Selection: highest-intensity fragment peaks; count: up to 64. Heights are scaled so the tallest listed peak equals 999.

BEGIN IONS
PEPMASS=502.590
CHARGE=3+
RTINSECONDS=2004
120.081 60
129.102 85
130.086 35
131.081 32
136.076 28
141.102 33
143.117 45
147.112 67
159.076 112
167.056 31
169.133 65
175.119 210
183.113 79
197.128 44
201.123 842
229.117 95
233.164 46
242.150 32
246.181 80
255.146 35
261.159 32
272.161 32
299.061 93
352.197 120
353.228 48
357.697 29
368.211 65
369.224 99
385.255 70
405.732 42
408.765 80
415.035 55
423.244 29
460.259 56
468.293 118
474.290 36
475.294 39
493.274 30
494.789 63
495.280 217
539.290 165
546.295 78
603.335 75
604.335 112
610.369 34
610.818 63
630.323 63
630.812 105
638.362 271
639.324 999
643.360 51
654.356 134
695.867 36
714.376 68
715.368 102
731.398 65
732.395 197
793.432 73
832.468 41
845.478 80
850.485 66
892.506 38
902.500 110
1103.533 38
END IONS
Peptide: DLGQ[Deamidated]C[Carbamidomethyl]DRFKPIR
Estimated probability: 99%
Mods: deamidation on Q4 and carbamidomethylation on C5
Chemical formula: C64H104N20O20S
Theoretical neutral mass: 1504.7456 Da
Matched intensity: 42%
Bonds covered: 7 of 11
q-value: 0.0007
Order taken from the database: C5-D6, R7-K9, P10-I11
Annotation:
mz,ion
120.08,imm(F)
175.12,y1
201.12,a2
229.12,b2
385.26,y3
408.77,y6^2
546.30,y8^2
610.82,y9^2
630.32,y10-H2O^2
630.81,y10-NH3^2
639.32,y10^2
695.87,y11^2

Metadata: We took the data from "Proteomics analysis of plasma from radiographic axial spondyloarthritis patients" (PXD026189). The sample comes from Homo sapiens. The sample: material: depleted plasma; treatment: adalimumab; clinical group: axial spondyloarthritis, non-responder. The enzyme used for digestion was trypsin. MS used: Q Exactive HF.